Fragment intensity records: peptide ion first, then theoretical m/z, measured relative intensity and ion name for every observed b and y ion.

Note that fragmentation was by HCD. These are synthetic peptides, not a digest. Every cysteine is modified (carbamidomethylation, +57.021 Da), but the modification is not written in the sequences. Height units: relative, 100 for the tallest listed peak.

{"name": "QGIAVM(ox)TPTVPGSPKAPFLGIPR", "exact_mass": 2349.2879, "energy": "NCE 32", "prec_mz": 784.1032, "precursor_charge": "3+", "Mz": [1734.990,1633.942,1536.890,1435.842,1336.774,1239.721,1182.699,1095.667,1083.111,1026.569,1014.529,998.615,991.051,941.516,915.460,898.474,870.520,867.999,817.475,799.482,768.948,718.425,717.360,702.430,668.890,620.364,616.312,591.853,555.361,548.337,499.811,469.277,442.277,400.245,370.208,299.171,272.172,186.087,175.119], "height": [1,7,2,2,90,4,3,25,1,11,1,4,9,21,1,2,18,27,68,47,3,13,2,1,100,2,2,3,3,12,1,4,7,2,13,42,7,23,2], "assignment": ["y17+","y16+","y15+","y14+","y13+","y12+","y11+","y10+","y21++","y20++","b10+","y9+","y19++","y18++","b9+","b18++","y8+","y17++","y16++","y7+","y15++","y14++","b7+","y6+","y13++","y12++","b6+","y11++","y5+","y10++","y9++","b5+","y4+","y7++","b4+","b3+","y2+","b2+","y1+"]}

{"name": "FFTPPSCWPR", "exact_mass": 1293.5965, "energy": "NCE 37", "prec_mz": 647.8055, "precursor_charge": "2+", "Mz": [1000.467,899.419,802.366,705.314,618.282,458.251,450.213,401.687,396.192,295.144,272.172,175.119], "height": [19,73,100,26,8,6,52,26,4,25,10,11], "assignment": ["y8+","y7+","y6+","y5+","y4+","y3+","y7++","y6++","b3+","b2+","y2+","y1+"]}

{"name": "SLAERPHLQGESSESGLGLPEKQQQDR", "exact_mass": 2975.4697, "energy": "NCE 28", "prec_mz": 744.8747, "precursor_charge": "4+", "Mz": [1028.512,974.990,972.966,926.125,918.448,904.500,902.446,889.937,879.935,859.432,836.418,833.395,791.416,761.368,728.381,674.322,609.815,516.783,514.760,452.754,396.212,201.123,175.119], "height": [100,38,38,75,100,12,12,12,25,12,12,50,38,12,25,25,25,38,100,12,25,25,25], "assignment": ["y8+","b19++","y18++","y25+++","b18++","b8+","y24+++","b17++","y16++","y23+++","y15++","b16++","b7+","b14++","y13++","y5+","b11++","b9++","y8++","b8++","b7++","b2+","y1+"]}

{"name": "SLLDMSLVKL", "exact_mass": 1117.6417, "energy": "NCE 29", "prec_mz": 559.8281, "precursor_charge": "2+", "Mz": [918.533,859.459,805.449,760.391,690.422,647.307,560.275,559.381,516.312,472.349,459.770,429.234,359.265,345.715,314.207,260.197,201.123,132.102], "height": [100,2,61,2,22,2,8,17,1,5,7,8,11,1,7,38,77,4], "assignment": ["y8+","b8+","y7+","b7+","y6+","b6+","b5+","y5+","y9++","y4+","y8++","b4+","y3+","y6++","b3+","y2+","b2+","y1+"]}

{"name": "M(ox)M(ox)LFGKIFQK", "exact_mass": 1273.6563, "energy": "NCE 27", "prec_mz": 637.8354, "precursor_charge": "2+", "Mz": [1128.558,1127.628,1000.499,980.593,867.509,853.431,740.347,720.440,663.419,612.252,564.318,555.231,535.324,500.753,490.800,434.258,422.240,408.162,295.078,275.171,147.113], "height": [14,5,15,64,82,17,7,64,8,5,18,24,27,3,12,3,56,56,100,31,50], "assignment": ["b9+","y9+","b8+","y8+","y7+","b7+","b6+","y6+","y5+","b5+","y9++","b4+","y4+","b8++","y8++","y7++","y3+","b3+","b2+","y2+","y1+"]}

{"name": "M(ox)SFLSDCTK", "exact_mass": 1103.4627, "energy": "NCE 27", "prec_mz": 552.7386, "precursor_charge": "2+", "Mz": [957.435,870.403,723.334,697.286,610.250,523.218,495.227,435.705,408.191,382.143,362.171,248.160,235.075,147.113], "height": [24,60,81,1,100,18,5,3,14,43,3,5,56,5], "assignment": ["y8+","y7+","y6+","b6+","y5+","y4+","b4+","y7++","y3+","b3+","y6++","y2+","b2+","y1+"]}

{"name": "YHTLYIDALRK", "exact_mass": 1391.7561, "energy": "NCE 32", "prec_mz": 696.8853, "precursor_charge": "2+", "Mz": [1092.641,991.594,878.509,715.446,678.325,623.833,615.354,602.362,515.261,487.335,402.177,303.214,301.130,147.113], "height": [59,25,23,12,3,6,13,7,3,18,19,1,100,2], "assignment": ["y9+","y8+","y7+","y6+","b5+","b10++","y10++","y5+","b4+","y4+","b3+","y2+","b2+","y1+"]}

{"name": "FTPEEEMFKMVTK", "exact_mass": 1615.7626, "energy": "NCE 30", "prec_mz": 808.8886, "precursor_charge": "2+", "Mz": [1368.654,1271.601,1142.558,1013.516,884.473,753.433,735.354,684.831,636.304,606.364,571.783,478.269,475.219,347.229,249.123,248.160,147.113], "height": [14,5,9,7,5,4,8,100,3,3,2,3,2,2,7,9,5], "assignment": ["y11+","y10+","y9+","y8+","y7+","y6+","y12++","y11++","y10++","y5+","y9++","y4+","b4+","y3+","b2+","y2+","y1+"]}

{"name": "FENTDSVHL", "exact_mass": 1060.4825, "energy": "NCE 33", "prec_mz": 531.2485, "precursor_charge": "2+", "Mz": [914.421,785.379,671.336,570.288,455.261,391.161,368.229,277.118,269.161,132.102], "height": [21,62,24,19,16,3,9,46,100,26], "assignment": ["y8+","y7+","y6+","y5+","y4+","b3+","y3+","b2+","y2+","y1+"]}

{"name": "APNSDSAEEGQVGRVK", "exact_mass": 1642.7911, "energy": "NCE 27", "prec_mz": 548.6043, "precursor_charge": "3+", "Mz": [901.353,872.495,786.884,772.311,743.452,738.358,686.431,681.336,643.268,637.820,580.307,558.372,536.791,501.272,485.199,459.304,436.751,372.230,279.690,169.097,147.113], "height": [2,5,17,7,7,100,5,40,5,19,17,17,5,2,2,17,7,10,2,12,2], "assignment": ["b9+","y8+","y15++","b8+","y7+","y14++","y6+","y13++","b7+","y12++","y11++","y5+","y10++","y9++","b5+","y4+","y8++","y7++","y5++","b2+","y1+"]}

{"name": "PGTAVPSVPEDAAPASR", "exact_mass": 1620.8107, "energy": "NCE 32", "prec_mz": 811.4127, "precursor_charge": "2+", "Mz": [1295.659,1196.591,1099.538,1012.506,913.437,709.388,687.342,648.333,610.320,598.799,572.315,501.278,457.222,430.241,426.235,327.166,256.129,175.119,155.081], "height": [4,100,4,2,27,1,2,1,1,2,12,1,1,3,25,50,13,2,4], "assignment": ["y13+","y12+","y11+","y10+","y9+","b8+","y7+","y13++","b7+","y12++","y6+","y5+","y9++","y4+","b5+","b4+","b3+","y1+","b2+"]}